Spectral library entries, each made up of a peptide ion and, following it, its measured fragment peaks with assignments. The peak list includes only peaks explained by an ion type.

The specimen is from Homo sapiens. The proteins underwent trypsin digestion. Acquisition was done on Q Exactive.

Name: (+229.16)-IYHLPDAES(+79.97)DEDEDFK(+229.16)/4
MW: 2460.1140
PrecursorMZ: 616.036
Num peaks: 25
110.071 344 immonium H
120.080 671 immonium F
136.075 40 immonium Y
213.086 160 internal PD
217.081 144 internal DE-CO
227.066 76 internal DE-H2O
230.169 676 intact tag
245.076 130 internal DE
284.123 181 internal PDA
315.258 171 a1
322.191 387 b3^2
343.253 327 b1
359.248 45 y1-NH3
376.274 999 y1
378.733 93 b4^2
414.212 36 internal YHL
478.323 65 a2
484.774 91 b6^2
506.317 559 b2
523.343 585 y2
638.369 356 y3
643.374 857 b3
676.838 110 b10-H3PO4^2
728.467 58 a4
756.458 429 b4
Reliability: high